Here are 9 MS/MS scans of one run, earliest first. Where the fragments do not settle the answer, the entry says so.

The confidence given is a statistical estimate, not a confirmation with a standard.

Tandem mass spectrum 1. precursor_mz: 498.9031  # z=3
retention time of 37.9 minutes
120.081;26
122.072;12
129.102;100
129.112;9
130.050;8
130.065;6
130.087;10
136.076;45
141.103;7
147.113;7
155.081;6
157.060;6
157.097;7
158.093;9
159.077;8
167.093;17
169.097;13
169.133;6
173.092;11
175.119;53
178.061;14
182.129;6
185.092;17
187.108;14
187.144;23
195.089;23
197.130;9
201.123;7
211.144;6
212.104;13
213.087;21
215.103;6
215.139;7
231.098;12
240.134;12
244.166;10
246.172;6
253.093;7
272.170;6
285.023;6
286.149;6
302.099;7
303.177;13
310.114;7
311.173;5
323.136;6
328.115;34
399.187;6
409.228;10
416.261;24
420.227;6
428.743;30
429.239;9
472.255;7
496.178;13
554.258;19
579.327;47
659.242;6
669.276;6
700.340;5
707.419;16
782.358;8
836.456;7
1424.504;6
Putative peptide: GHDADYEKYIQR - 99%
Mods: none
Molecular formula: C65H95N19O22
Assigned peaks: y1 175.119, y2 303.177, y3 416.261, y4 579.327, y5 707.419, y6 836.456, b2 195.089, b3 310.114, b5 496.178, b6 659.242, y1-NH3 158.093, y2-NH3 286.149, a2 167.093, internal-DAD 302.099, imm R 129.112, imm Y 136.076

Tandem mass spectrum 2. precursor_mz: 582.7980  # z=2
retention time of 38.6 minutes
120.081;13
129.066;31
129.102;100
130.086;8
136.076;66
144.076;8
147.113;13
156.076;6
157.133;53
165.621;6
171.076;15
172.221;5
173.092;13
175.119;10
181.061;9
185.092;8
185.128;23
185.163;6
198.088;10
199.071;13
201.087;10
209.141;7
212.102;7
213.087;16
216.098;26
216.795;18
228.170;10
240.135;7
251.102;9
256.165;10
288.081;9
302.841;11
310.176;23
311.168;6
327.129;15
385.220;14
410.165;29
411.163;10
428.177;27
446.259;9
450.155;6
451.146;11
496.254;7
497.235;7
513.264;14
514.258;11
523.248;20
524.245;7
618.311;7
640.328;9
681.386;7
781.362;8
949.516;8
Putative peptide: AIAQYGDDLAK - 90%
Mods: none
Molecular formula: C51H81N13O18
Assigned peaks: y1 147.113, y4 446.259, y6 618.311, y7 781.362, b2 185.128, b3 256.165, y1-H2O 129.102, y1-NH3 130.086, a2 157.133, a3 228.170, internal-GDD 288.081, internal-YGDD 451.146, imm Y 136.076

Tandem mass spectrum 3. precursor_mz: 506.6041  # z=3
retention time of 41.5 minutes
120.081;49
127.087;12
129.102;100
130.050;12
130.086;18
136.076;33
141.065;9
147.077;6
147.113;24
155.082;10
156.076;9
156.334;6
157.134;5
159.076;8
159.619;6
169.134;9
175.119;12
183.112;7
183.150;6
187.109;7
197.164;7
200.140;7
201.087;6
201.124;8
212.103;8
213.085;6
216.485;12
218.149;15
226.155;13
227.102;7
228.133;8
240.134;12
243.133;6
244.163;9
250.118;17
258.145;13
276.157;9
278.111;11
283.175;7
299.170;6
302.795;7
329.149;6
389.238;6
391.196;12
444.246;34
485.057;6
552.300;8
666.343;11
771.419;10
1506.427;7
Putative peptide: GPKQQEALNYLEK - 99%
Mods: none
Molecular formula: C67H108N18O22
Assigned peaks: y1 147.113, y2 276.157, y3 389.238, y4 552.300, y5 666.343, b2 155.082, b3 283.175, y1-H2O 129.102, y1-NH3 130.086, y2-H2O 258.145, a2 127.087, internal-ALN 299.170, internal-LNY 391.196, imm Y 136.076

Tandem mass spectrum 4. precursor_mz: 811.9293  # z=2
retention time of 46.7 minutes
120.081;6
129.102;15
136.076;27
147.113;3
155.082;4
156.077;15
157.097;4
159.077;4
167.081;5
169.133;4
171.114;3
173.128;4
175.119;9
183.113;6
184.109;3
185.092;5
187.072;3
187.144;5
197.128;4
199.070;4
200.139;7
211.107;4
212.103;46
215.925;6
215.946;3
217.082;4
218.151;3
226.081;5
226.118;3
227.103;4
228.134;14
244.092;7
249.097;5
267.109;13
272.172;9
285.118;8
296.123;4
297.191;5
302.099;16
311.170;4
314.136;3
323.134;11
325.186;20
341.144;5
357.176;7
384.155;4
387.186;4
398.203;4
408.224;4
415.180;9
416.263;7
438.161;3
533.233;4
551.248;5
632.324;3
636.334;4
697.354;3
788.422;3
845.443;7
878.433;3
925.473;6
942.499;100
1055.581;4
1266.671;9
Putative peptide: LNEPNIPGGVSEAGLR - 99%
Mods: none
Molecular formula: C69H115N21O24
Assigned peaks: y1 175.119, y4 416.263, y6 632.324, y8 788.422, y9 845.443, y10 942.499, y11 1055.581, y13 1266.671, b2 228.134, b3 357.176, y10-NH3 925.473, b2-NH3 211.107, b5-NH3 551.248, a2 200.139, internal-PGG 212.103, internal-PGGV 311.170, internal-NEP-H2O 323.134, internal-PNI 325.186, internal-NEP 341.144, internal-VSEA 387.186, internal-PGGVS 398.203

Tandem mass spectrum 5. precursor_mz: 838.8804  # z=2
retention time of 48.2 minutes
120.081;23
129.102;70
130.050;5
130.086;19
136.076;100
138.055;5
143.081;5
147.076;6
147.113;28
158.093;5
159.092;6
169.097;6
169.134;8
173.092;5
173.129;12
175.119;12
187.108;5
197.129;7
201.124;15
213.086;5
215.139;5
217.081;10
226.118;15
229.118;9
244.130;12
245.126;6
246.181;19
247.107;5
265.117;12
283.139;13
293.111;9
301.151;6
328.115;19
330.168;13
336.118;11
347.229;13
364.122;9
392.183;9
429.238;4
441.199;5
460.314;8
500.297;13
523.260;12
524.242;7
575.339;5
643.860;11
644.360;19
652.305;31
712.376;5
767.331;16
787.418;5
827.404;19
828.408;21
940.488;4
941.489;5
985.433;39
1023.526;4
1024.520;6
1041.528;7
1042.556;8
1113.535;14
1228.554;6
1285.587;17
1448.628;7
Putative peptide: [Formyl]-SIYGDKFADENFSR - 75%; alternatively S[Formyl]IYGDKFADENFSR - 10%
Assigned peaks for the first candidate: y1 175.119, y4 523.260, y5 652.305, y6 767.331, y8 985.433, y9 1113.535, y10 1228.554, y11 1285.587, y12 1448.628, b2 229.118, b3 392.183, y1-NH3 158.093, y2-NH3 245.126, a2 201.124, internal-GDK 301.151, internal-YGD 336.118, imm F 120.081, imm Y 136.076

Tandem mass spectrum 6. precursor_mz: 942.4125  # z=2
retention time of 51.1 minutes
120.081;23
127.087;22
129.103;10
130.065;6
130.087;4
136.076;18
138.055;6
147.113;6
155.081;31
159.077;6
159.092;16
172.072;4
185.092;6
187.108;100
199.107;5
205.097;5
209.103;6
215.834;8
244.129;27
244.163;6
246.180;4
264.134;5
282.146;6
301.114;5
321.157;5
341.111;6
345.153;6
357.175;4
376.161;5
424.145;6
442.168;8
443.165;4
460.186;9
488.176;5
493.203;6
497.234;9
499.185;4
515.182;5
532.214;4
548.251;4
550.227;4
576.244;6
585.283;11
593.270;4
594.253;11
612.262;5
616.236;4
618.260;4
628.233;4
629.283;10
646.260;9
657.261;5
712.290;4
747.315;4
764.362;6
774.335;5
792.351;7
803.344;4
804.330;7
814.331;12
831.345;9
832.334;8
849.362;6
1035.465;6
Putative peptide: FGNGETGWPTTGGTNYGPA - 85%
Mods: none
Molecular formula: C83H114N22O29
Assigned peaks: y2 187.108, y3 244.129, y11 1035.465, b2 205.097, b4 376.161, b5-NH3 488.176, b8-H2O 831.345, b8-NH3 832.334, internal-GP-CO 127.087, internal-GP 155.081, internal-TG 159.077, internal-GN 172.072, internal-PT 199.107, internal-NGE 301.114, internal-TGW 345.153, internal-PTTG 357.175, imm F 120.081, imm Y 136.076, imm W 159.092

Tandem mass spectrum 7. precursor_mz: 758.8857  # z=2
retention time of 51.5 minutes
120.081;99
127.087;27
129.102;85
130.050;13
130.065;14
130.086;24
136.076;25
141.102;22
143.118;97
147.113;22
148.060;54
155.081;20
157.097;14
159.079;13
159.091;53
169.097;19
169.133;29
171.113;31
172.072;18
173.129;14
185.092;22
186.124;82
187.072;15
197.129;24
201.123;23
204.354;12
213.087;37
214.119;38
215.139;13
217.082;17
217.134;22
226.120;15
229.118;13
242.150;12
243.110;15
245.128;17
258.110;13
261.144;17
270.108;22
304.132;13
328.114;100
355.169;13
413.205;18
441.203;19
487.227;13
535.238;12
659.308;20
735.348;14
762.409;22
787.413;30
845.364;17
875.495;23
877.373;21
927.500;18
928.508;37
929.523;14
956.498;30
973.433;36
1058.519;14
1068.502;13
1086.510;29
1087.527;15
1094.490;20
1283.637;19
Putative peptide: WGKTGEGEAGIIGIE - 85%
Mods: none
Molecular formula: C67H105N17O23
Assigned peaks: y1 148.060, y2 261.144, b6 659.308, b8 845.364, b10 973.433, b10++ 487.227, b11 1086.510, y1-H2O 130.050, b11-H2O 1068.502, a11 1058.519, imm W 159.091

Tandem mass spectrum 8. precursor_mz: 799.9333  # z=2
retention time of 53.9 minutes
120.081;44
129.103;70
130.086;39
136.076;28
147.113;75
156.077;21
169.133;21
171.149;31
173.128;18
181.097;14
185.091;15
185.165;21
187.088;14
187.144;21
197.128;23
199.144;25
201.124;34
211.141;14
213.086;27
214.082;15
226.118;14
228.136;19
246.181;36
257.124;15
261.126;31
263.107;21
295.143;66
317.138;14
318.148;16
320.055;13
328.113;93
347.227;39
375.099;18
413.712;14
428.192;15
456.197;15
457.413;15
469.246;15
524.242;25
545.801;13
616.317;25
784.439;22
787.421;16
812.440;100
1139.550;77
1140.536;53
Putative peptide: [Formyl]-ANVRFPVPDDITVK - 85%
Mods: formylation on the N-terminus
Molecular formula: C72H115N19O22
Assigned peaks: y1 147.113, y2 246.181, y3 347.227, y7 787.421, b2 214.082, b4 469.246, b5 616.317, b7 812.440, b10 1139.550, y1-H2O 129.103, y1-NH3 130.086, b3-H2O 295.143, internal-PDD 328.113, imm F 120.081

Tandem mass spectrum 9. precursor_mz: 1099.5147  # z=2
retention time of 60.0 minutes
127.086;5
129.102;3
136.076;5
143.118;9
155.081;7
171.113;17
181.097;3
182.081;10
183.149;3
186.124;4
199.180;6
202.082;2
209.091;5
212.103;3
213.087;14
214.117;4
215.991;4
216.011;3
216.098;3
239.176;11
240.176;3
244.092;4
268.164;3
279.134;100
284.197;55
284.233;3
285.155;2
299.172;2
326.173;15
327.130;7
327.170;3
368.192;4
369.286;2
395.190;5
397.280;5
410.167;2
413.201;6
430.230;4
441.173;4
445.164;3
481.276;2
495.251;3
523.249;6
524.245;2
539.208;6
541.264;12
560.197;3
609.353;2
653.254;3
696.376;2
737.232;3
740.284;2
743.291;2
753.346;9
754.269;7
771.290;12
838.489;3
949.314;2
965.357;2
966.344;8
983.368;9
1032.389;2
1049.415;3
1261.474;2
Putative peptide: GLLIPDLSQPDPNDNSNEPY - 85%
Mods: none
Molecular formula: C95H144N24O36
Assigned peaks: y1 182.081, y2 279.134, y9 1049.415, b2 171.113, b3 284.197, b4 397.280, b6 609.353, y9-NH3 1032.389, a2 143.118, a4 369.286, internal-NS 202.082, internal-PN 212.103, internal-PD 213.087, internal-SQ 216.098, internal-NE 244.092, internal-IPD 326.173, internal-DPN 327.130, internal-PDLS 413.201, internal-PNDN 441.173, internal-NSNE 445.164, internal-PDPND 539.208, internal-PDLSQ 541.264, internal-PDPNDN 653.254, imm Y 136.076

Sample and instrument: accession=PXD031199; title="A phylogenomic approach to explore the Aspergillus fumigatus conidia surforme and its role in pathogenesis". The sample: material: conidial surface peptides (trypsin shaving); medium: potato dextrose agar. Digestion was done with trypsin. The mass spectrometer used for acquisition was Q Exactive HF.